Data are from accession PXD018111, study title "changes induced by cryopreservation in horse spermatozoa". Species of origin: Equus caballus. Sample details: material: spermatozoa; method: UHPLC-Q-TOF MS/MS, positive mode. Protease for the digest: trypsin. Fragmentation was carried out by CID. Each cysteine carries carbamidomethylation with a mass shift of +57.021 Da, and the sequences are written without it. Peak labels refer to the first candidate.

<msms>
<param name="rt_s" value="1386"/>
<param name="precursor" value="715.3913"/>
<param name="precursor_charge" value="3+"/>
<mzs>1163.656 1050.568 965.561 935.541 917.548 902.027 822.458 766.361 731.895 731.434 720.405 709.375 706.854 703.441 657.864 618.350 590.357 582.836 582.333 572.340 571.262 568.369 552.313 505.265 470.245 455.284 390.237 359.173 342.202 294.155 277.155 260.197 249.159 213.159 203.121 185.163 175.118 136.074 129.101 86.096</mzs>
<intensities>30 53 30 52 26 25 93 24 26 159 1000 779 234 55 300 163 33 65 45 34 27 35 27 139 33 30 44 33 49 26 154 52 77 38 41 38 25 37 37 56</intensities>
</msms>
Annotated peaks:
* 709.375 = p-H2O(3+)
* 86.096 = Imm-L/I
* 342.202 = internal LDI
* 136.074 = Imm-Y
* 571.262 = b5
* 552.313 = y10-NH3(2+)
* 294.155 = b3
* 175.118 = y1
Matches: {"HGVYNPDKIFGVTTLDIVR": "possible"}